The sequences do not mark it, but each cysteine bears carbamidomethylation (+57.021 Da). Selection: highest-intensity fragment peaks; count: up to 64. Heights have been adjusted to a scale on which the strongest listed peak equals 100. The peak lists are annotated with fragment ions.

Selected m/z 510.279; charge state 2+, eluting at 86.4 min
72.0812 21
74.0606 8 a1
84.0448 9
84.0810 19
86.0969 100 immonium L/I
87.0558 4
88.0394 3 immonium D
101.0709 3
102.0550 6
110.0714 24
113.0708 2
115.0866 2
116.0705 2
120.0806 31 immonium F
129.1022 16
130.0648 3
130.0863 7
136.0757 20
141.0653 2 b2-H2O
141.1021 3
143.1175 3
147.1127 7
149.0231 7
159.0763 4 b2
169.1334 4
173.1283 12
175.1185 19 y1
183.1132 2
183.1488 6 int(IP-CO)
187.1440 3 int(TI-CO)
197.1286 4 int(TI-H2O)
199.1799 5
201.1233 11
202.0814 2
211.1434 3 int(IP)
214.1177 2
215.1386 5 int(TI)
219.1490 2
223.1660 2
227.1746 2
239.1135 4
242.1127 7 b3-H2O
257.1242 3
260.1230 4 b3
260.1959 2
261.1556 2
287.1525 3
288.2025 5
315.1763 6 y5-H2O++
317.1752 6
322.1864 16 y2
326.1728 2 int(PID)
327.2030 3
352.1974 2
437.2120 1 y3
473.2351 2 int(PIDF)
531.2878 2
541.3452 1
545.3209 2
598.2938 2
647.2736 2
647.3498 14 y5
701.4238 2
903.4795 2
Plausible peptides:
- TGTIPIDFR - 99%
PTMs: none
Formula: C46H74N12O14
Theoretical neutral mass: 1018.5447 Da
Matched intensity: 49%
Bonds covered: 6 of 8
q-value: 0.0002
Protein: Curli production assembly/transport component CsgE (A0A3Q0KIQ6)
Protein positions: 94-102
Order not shown by the fragments: T1-G2, P5-I6

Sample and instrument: Organism of origin: Schistosoma mansoni. Peptides were generated by digestion with trypsin.